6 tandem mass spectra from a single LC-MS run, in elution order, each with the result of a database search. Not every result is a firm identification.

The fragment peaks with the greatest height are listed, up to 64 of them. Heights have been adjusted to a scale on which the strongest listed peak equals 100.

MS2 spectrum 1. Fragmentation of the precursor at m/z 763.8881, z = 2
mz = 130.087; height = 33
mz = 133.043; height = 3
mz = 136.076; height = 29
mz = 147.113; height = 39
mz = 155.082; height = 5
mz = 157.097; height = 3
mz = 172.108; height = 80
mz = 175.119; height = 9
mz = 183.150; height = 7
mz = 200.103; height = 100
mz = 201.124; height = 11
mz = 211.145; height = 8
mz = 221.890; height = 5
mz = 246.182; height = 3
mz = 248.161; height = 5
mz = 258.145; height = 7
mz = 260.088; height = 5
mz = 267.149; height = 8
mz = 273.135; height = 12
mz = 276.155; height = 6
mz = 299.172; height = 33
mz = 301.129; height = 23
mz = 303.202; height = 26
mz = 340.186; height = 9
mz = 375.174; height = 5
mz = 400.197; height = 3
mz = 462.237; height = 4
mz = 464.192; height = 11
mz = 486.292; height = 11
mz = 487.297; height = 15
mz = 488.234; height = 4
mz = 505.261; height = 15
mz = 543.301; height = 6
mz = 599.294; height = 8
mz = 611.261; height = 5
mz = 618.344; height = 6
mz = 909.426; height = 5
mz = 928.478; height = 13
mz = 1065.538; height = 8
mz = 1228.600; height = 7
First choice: [Carbamidomethyl]-AAVYHYFISDGVK, probability 70%
Fragment annotation:
mz = 130.087; height = 33; assignment = y1-NH3
mz = 133.043; height = 3; assignment = ?
mz = 136.076; height = 29; assignment = imm. Y
mz = 147.113; height = 39; assignment = y1
mz = 155.082; height = 5; assignment = ?
mz = 157.097; height = 3; assignment = int(GV)
mz = 172.108; height = 80; assignment = a2
mz = 175.119; height = 9; assignment = ?
mz = 183.150; height = 7; assignment = ?
mz = 200.103; height = 100; assignment = b2
mz = 201.124; height = 11; assignment = int(IS)
mz = 211.145; height = 8; assignment = ?
mz = 221.890; height = 5; assignment = ?
mz = 246.182; height = 3; assignment = y2
mz = 248.161; height = 5; assignment = ?
mz = 258.145; height = 7; assignment = ?
mz = 260.088; height = 5; assignment = int(SDG)
mz = 267.149; height = 8; assignment = ?
mz = 273.135; height = 12; assignment = int(YH-CO)
mz = 276.155; height = 6; assignment = ?
mz = 299.172; height = 33; assignment = b3
mz = 301.129; height = 23; assignment = int(YH)
mz = 303.202; height = 26; assignment = y3
mz = 340.186; height = 9; assignment = ?
mz = 375.174; height = 5; assignment = ?
mz = 400.197; height = 3; assignment = int(VYH)
mz = 462.237; height = 4; assignment = b4
mz = 464.192; height = 11; assignment = int(YHY)
mz = 486.292; height = 11; assignment = ?
mz = 487.297; height = 15; assignment = ?
mz = 488.234; height = 4; assignment = y5-NH3
mz = 505.261; height = 15; assignment = y5
mz = 543.301; height = 6; assignment = ?
mz = 599.294; height = 8; assignment = b5
mz = 611.261; height = 5; assignment = int(YHYF)
mz = 618.344; height = 6; assignment = y6
mz = 909.426; height = 5; assignment = b7
mz = 928.478; height = 13; assignment = y8
mz = 1065.538; height = 8; assignment = y9
mz = 1228.600; height = 7; assignment = y10

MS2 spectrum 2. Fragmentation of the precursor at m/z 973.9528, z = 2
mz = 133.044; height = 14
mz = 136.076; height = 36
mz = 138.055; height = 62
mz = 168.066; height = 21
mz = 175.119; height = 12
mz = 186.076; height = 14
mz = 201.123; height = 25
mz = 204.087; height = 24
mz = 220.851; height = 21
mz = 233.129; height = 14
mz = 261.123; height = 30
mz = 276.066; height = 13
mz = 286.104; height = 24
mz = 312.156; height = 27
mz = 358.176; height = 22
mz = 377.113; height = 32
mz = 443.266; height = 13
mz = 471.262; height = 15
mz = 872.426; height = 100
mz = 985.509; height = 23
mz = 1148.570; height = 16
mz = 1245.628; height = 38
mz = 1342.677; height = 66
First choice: EVTC[Carbamidomethyl]DPPYIPN[Ammonia-loss]GVYSPR, probability 35%
Fragment annotation:
mz = 133.044; height = 14; assignment = imm. C(cam)
mz = 136.076; height = 36; assignment = imm. Y
mz = 138.055; height = 62; assignment = ?
mz = 168.066; height = 21; assignment = ?
mz = 175.119; height = 12; assignment = y1
mz = 186.076; height = 14; assignment = ?
mz = 201.123; height = 25; assignment = a2
mz = 204.087; height = 24; assignment = ?
mz = 220.851; height = 21; assignment = ?
mz = 233.129; height = 14; assignment = int(PY-CO)
mz = 261.123; height = 30; assignment = int(PY)
mz = 276.066; height = 13; assignment = int(C[Carbamidomethyl]D)
mz = 286.104; height = 24; assignment = ?
mz = 312.156; height = 27; assignment = b3-H2O
mz = 358.176; height = 22; assignment = int(PPY)
mz = 377.113; height = 32; assignment = int(TC[Carbamidomethyl]D)
mz = 443.266; height = 13; assignment = ?
mz = 471.262; height = 15; assignment = int(PPYI)
mz = 872.426; height = 100; assignment = y8
mz = 985.509; height = 23; assignment = y9
mz = 1148.570; height = 16; assignment = y10
mz = 1245.628; height = 38; assignment = y11
mz = 1342.677; height = 66; assignment = y12

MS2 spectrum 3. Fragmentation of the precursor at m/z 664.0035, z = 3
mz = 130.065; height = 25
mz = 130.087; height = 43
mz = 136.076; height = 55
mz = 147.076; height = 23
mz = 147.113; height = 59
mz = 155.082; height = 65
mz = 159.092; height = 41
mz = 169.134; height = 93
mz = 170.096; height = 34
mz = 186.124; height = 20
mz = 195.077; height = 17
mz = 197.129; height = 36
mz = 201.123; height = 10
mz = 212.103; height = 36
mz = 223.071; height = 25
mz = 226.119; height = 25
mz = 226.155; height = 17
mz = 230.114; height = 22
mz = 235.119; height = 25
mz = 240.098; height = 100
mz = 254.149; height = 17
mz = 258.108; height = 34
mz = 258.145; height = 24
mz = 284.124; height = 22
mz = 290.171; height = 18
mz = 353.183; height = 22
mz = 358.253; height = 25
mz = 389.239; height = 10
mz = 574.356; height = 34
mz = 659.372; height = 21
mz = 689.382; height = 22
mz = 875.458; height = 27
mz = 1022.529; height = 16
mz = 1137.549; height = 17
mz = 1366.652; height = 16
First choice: EQLGPVTQDFWDK[Carbamidomethyl]LEK, probability 75%
Fragment annotation:
mz = 130.065; height = 25; assignment = ?
mz = 130.087; height = 43; assignment = y1-NH3
mz = 136.076; height = 55; assignment = ?
mz = 147.076; height = 23; assignment = ?
mz = 147.113; height = 59; assignment = y1
mz = 155.082; height = 65; assignment = int(GP)
mz = 159.092; height = 41; assignment = imm. W
mz = 169.134; height = 93; assignment = int(PV-CO)
mz = 170.096; height = 34; assignment = ?
mz = 186.124; height = 20; assignment = ?
mz = 195.077; height = 17; assignment = ?
mz = 197.129; height = 36; assignment = int(PV)
mz = 201.123; height = 10; assignment = int(VT)
mz = 212.103; height = 36; assignment = ?
mz = 223.071; height = 25; assignment = ?
mz = 226.119; height = 25; assignment = ?
mz = 226.155; height = 17; assignment = ?
mz = 230.114; height = 22; assignment = a2
mz = 235.119; height = 25; assignment = ?
mz = 240.098; height = 100; assignment = b2-H2O
mz = 254.149; height = 17; assignment = int(GPV)
mz = 258.108; height = 34; assignment = b2
mz = 258.145; height = 24; assignment = y2-H2O
mz = 284.124; height = 22; assignment = ?
mz = 290.171; height = 18; assignment = ?
mz = 353.183; height = 22; assignment = b3-H2O
mz = 358.253; height = 25; assignment = ?
mz = 389.239; height = 10; assignment = y3
mz = 574.356; height = 34; assignment = y4
mz = 659.372; height = 21; assignment = ?
mz = 689.382; height = 22; assignment = y5
mz = 875.458; height = 27; assignment = y6
mz = 1022.529; height = 16; assignment = y7
mz = 1137.549; height = 17; assignment = y8
mz = 1366.652; height = 16; assignment = y10

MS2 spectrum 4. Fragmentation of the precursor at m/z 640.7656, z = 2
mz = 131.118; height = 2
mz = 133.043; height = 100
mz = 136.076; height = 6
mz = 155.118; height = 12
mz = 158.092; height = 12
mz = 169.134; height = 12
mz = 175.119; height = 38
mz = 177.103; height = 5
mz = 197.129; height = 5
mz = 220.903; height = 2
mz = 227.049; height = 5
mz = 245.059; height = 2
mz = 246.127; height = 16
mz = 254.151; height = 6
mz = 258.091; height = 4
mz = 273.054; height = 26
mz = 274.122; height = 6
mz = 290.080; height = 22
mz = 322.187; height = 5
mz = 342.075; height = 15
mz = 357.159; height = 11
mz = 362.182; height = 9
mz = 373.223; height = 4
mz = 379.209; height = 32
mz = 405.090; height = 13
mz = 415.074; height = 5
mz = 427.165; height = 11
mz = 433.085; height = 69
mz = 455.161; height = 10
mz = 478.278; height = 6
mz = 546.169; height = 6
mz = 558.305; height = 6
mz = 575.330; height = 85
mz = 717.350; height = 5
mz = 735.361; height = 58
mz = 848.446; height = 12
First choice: C[Pyro-carbamidomethyl]EC[Carbamidomethyl]IC[Carbamidomethyl]PVGFR, probability 75%
Fragment annotation:
mz = 131.118; height = 2; assignment = ?
mz = 133.043; height = 100; assignment = imm. C(cam)
mz = 136.076; height = 6; assignment = ?
mz = 155.118; height = 12; assignment = ?
mz = 158.092; height = 12; assignment = y1-NH3
mz = 169.134; height = 12; assignment = int(PV-CO)
mz = 175.119; height = 38; assignment = y1
mz = 177.103; height = 5; assignment = ?
mz = 197.129; height = 5; assignment = int(PV)
mz = 220.903; height = 2; assignment = ?
mz = 227.049; height = 5; assignment = ?
mz = 245.059; height = 2; assignment = a2
mz = 246.127; height = 16; assignment = int(C[Carbamidomethyl]I-CO)
mz = 254.151; height = 6; assignment = int(PVG)
mz = 258.091; height = 4; assignment = int(C[Carbamidomethyl]P)
mz = 273.054; height = 26; assignment = b2
mz = 274.122; height = 6; assignment = int(C[Carbamidomethyl]I)
mz = 290.080; height = 22; assignment = int(EC[Carbamidomethyl])
mz = 322.187; height = 5; assignment = y2
mz = 342.075; height = 15; assignment = ?
mz = 357.159; height = 11; assignment = int(C[Carbamidomethyl]PV)
mz = 362.182; height = 9; assignment = y3-NH3
mz = 373.223; height = 4; assignment = ?
mz = 379.209; height = 32; assignment = y3
mz = 405.090; height = 13; assignment = a3
mz = 415.074; height = 5; assignment = b3-H2O
mz = 427.165; height = 11; assignment = ?
mz = 433.085; height = 69; assignment = b3
mz = 455.161; height = 10; assignment = ?
mz = 478.278; height = 6; assignment = y4
mz = 546.169; height = 6; assignment = b4
mz = 558.305; height = 6; assignment = y5-NH3
mz = 575.330; height = 85; assignment = y5
mz = 717.350; height = 5; assignment = ?
mz = 735.361; height = 58; assignment = y6
mz = 848.446; height = 12; assignment = y7

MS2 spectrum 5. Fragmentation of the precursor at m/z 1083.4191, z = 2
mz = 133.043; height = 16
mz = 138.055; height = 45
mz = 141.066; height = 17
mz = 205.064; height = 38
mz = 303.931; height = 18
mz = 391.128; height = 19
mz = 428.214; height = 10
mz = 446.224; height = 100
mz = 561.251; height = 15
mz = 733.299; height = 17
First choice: M[Oxidation]GGEAGDAFDGFDFGDDPSDK, probability 90%
Chemical formula: C91H124N22O38S; Precursor mass error: +3.2 ppm; Source protein: Fibrinogen gamma chain (FGG, F6W2Y1); Residues whose order the peaks leave open: M1-G2, G3-E4, A5-F14, G15-D16, P18-K21
Fragment annotation:
mz = 133.043; height = 16; assignment = ?
mz = 138.055; height = 45; assignment = ?
mz = 141.066; height = 17; assignment = b2-CH4SO
mz = 205.064; height = 38; assignment = b2
mz = 303.931; height = 18; assignment = ?
mz = 391.128; height = 19; assignment = b4
mz = 428.214; height = 10; assignment = y4-H2O
mz = 446.224; height = 100; assignment = y4
mz = 561.251; height = 15; assignment = y5
mz = 733.299; height = 17; assignment = y7

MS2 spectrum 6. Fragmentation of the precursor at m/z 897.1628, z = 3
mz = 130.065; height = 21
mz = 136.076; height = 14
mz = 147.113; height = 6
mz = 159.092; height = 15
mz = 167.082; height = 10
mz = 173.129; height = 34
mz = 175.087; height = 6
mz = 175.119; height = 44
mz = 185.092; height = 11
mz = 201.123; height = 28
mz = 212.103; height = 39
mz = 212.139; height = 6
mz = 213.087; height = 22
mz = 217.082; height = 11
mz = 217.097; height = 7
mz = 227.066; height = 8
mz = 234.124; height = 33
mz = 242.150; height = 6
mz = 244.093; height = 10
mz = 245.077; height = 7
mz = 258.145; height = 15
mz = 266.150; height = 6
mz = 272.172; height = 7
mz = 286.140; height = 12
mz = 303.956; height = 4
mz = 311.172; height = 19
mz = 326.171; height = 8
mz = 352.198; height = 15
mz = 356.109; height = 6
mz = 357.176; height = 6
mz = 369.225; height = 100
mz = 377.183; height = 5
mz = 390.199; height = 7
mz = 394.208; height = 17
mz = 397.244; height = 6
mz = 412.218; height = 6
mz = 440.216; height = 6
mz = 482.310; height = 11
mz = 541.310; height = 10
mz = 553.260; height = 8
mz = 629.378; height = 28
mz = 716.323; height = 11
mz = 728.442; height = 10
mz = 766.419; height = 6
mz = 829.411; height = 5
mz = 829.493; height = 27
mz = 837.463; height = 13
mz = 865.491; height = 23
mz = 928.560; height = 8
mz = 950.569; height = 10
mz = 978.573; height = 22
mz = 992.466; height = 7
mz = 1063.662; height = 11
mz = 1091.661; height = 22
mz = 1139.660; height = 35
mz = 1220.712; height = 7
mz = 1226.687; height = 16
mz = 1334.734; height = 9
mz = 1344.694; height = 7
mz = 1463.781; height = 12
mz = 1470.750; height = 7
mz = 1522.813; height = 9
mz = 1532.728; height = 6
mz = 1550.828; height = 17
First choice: [Carbamidomethyl]-VEVRPQVLIQDESPNVTVFIPPR, probability 50%; or VE[Carbamidomethyl]VRPQVLIQDESPNVTVFIPPR, probability 15%
The peaks do not settle the modification site.
Fragment annotation (best match):
mz = 130.065; height = 21; assignment = ?
mz = 136.076; height = 14; assignment = ?
mz = 147.113; height = 6; assignment = ?
mz = 159.092; height = 15; assignment = ?
mz = 167.082; height = 10; assignment = int(SP-H2O)
mz = 173.129; height = 34; assignment = int(VT-CO)
mz = 175.087; height = 6; assignment = ?
mz = 175.119; height = 44; assignment = y1
mz = 185.092; height = 11; assignment = int(SP)
mz = 201.123; height = 28; assignment = int(VT)
mz = 212.103; height = 39; assignment = int(PN)
mz = 212.139; height = 6; assignment = ?
mz = 213.087; height = 22; assignment = ?
mz = 217.082; height = 11; assignment = int(ES)
mz = 217.097; height = 7; assignment = ?
mz = 227.066; height = 8; assignment = int(DE-H2O)
mz = 234.124; height = 33; assignment = ?
mz = 242.150; height = 6; assignment = int(IQ)
mz = 244.093; height = 10; assignment = int(QD)
mz = 245.077; height = 7; assignment = int(DE)
mz = 258.145; height = 15; assignment = a2
mz = 266.150; height = 6; assignment = ?
mz = 272.172; height = 7; assignment = y2
mz = 286.140; height = 12; assignment = b2
mz = 303.956; height = 4; assignment = ?
mz = 311.172; height = 19; assignment = b5-NH3^2
mz = 326.171; height = 8; assignment = ?
mz = 352.198; height = 15; assignment = y3-NH3
mz = 356.109; height = 6; assignment = ?
mz = 357.176; height = 6; assignment = int(IQD)
mz = 369.225; height = 100; assignment = y3
mz = 377.183; height = 5; assignment = ?
mz = 390.199; height = 7; assignment = ?
mz = 394.208; height = 17; assignment = ?
mz = 397.244; height = 6; assignment = ?
mz = 412.218; height = 6; assignment = int(PNVT)
mz = 440.216; height = 6; assignment = ?
mz = 482.310; height = 11; assignment = y4
mz = 541.310; height = 10; assignment = b4
mz = 553.260; height = 8; assignment = ?
mz = 629.378; height = 28; assignment = y5
mz = 716.323; height = 11; assignment = ?
mz = 728.442; height = 10; assignment = y6
mz = 766.419; height = 6; assignment = b6
mz = 829.411; height = 5; assignment = ?
mz = 829.493; height = 27; assignment = y7
mz = 837.463; height = 13; assignment = ?
mz = 865.491; height = 23; assignment = b7
mz = 928.560; height = 8; assignment = y8
mz = 950.569; height = 10; assignment = ?
mz = 978.573; height = 22; assignment = b8
mz = 992.466; height = 7; assignment = ?
mz = 1063.662; height = 11; assignment = a9
mz = 1091.661; height = 22; assignment = b9
mz = 1139.660; height = 35; assignment = y10
mz = 1220.712; height = 7; assignment = ?
mz = 1226.687; height = 16; assignment = y11
mz = 1334.734; height = 9; assignment = b11
mz = 1344.694; height = 7; assignment = ?
mz = 1463.781; height = 12; assignment = b12
mz = 1470.750; height = 7; assignment = y13
mz = 1522.813; height = 9; assignment = a13
mz = 1532.728; height = 6; assignment = ?
mz = 1550.828; height = 17; assignment = b13

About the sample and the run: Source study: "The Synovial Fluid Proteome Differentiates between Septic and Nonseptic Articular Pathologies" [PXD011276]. Source organism: Equus caballus. Experimental condition: material: synovial fluid; health: osteoarthritis; extract: ProteoMiner low-abundance protein enrichment, on-bead tryptic digest. Digestion protease: trypsin. Instrument = Q Exactive.